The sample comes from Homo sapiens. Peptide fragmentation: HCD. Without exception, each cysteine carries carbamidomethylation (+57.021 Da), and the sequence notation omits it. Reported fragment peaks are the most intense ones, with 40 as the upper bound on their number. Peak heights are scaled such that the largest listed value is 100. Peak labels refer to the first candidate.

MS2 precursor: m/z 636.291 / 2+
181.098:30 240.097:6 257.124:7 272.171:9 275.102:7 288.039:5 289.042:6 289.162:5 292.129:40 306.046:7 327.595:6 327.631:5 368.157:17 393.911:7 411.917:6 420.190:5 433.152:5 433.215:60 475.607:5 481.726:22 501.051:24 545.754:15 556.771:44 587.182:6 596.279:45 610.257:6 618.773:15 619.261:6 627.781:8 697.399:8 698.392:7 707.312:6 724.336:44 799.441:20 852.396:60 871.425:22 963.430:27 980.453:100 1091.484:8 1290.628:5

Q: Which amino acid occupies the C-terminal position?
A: The residue is arginine (R).

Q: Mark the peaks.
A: y3 +GGR (289.162); y5 +GS (433.215); y6 +Y (596.279); y7 +Q (724.336); y8 +Q (852.396); y9 +Q (980.453); b2 +YQ (292.129); b3 +Q (420.190); y7-NH3 (707.312); y9-NH3 (963.430); y9-H2O++ (481.726); y10-NH3 (1091.484); y10-H2O++ (545.754); b2-NH3 (275.102); p-NH3++ (627.781); QQ internal (257.124)

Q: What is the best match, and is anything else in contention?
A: {"YQQQQYGSGGR": "99%"}

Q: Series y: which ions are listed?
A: y3, y5, y6, y7, y8 and y9.

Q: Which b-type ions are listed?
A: b2 and b3.